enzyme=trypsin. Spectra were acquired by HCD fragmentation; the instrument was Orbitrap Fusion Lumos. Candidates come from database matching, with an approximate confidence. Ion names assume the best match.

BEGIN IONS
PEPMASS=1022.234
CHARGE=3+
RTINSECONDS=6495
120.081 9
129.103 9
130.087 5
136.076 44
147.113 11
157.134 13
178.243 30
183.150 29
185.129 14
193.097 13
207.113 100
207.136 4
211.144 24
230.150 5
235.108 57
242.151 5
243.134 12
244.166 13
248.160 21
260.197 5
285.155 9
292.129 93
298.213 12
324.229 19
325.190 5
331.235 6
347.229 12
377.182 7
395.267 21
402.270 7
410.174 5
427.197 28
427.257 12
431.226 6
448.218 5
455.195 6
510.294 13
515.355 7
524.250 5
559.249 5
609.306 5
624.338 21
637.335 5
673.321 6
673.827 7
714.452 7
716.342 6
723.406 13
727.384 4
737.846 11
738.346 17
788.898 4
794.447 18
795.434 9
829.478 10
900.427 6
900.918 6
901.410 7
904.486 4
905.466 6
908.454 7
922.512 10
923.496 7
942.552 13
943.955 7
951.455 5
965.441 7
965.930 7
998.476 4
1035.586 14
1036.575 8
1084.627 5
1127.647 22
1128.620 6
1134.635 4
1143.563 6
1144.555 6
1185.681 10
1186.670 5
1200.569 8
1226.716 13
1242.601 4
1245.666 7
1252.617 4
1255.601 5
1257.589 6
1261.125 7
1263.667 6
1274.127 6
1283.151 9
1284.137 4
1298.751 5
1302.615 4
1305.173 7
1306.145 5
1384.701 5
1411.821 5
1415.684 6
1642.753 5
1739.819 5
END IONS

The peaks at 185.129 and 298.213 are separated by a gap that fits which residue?
The gap comes to 113.084. The residue that fits is leucine or isoleucine (L/I), residue mass 113.084.

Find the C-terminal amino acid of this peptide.
The residue is lysine (K).

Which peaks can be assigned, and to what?
147.11 → y(1)+
260.20 → y(2)+
331.24 → y(3)+
402.27 → y(4)+
515.36 → y(5)+
714.45 → y(7)+
829.48 → y(8)+
942.55 → y(9)+
1127.65 → y(11)+
1226.72 → y(12)+
185.13 → b(2)+
298.21 → b(3)+
427.26 → b(4)+
129.10 → y(1)-H2O+
130.09 → y(1)-NH3+
157.13 → a(2)+
136.08 → Y immonium

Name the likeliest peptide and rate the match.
{"ALLELQQNLLHMGDYVVGQLDQALAALK": "90%"}

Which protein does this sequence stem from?
Phosphate-specific transport system accessory protein PhoU (Moth_1818, Q2RHH1), residues 11 to 38 (shared; other genes: 1).

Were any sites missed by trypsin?
No, none.